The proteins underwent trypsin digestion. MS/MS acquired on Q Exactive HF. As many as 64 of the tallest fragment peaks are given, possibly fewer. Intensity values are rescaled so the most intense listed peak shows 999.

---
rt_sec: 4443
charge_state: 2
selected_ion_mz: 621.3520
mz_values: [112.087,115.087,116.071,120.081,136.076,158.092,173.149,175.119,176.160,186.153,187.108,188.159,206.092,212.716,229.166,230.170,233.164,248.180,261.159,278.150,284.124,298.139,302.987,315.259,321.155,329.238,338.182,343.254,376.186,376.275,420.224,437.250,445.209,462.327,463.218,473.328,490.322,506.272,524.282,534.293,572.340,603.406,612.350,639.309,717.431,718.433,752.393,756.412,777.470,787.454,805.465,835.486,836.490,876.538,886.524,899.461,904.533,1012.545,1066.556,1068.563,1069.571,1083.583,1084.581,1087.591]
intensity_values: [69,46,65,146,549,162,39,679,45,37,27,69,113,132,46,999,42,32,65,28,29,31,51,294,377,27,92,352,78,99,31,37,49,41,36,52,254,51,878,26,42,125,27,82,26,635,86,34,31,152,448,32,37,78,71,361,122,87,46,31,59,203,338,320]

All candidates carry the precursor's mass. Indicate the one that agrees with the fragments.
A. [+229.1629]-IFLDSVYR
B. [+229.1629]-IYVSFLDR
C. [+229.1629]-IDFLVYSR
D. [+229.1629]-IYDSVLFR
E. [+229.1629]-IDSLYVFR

Answer A: [+229.1629]-IFLDSVYR.

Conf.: 99%
Fragment assignments: 175.119: y_1, 338.182: y_2, 437.250: y_3, 524.282: y_4, 639.309: y_5, 752.393: y_6, 899.461: y_7, 343.254: b_1, 490.322: b_2, 603.406: b_3, 718.433: b_4, 805.465: b_5, 904.533: b_6, 158.092: y_1-NH3, 321.155: y_2-NH3, 420.224: y_3-NH3, 506.272: y_4-H2O, 787.454: b_5-H2O, 886.524: b_6-H2O, 315.259: a_1, 462.327: a_2, 777.470: a_5, 876.538: a_6, 612.350: precursor-H2O 2+, 187.108: int(SV), 233.164: int(FL-CO), 261.159: int(FL), 376.186: int(FLD), 463.218: int(FLDS), 112.087: R-NH3 immonium, 120.081: F immonium, 136.076: Y immonium, 230.170: cleaved tag